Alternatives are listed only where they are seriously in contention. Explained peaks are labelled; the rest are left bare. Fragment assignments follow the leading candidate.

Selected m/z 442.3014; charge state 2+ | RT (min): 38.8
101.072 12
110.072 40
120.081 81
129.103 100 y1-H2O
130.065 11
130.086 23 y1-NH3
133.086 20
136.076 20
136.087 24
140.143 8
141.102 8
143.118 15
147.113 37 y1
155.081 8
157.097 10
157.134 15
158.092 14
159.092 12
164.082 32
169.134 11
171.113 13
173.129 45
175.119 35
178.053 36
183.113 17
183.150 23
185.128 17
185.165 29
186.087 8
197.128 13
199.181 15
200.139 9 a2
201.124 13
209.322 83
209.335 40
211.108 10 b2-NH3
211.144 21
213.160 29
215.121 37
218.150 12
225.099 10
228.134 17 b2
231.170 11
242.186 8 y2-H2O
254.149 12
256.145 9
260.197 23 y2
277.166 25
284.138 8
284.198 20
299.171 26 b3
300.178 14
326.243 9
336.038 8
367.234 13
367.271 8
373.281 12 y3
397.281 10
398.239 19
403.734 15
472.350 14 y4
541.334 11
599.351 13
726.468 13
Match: INAIVLIK - 90%
Chemical formula: C42H78N10O10
Calculated mass: 882.5902 Da
Error: -2.3 ppm
Matched intensity: 21%
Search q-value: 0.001

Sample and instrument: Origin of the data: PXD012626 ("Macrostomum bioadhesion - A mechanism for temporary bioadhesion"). This one is from Macrostomum lignano. Experimental condition: strain: DV1. Peptides were produced with trypsin as the protease. The peptide ions were fragmented by HCD; the mass spectrometer was Q Exactive.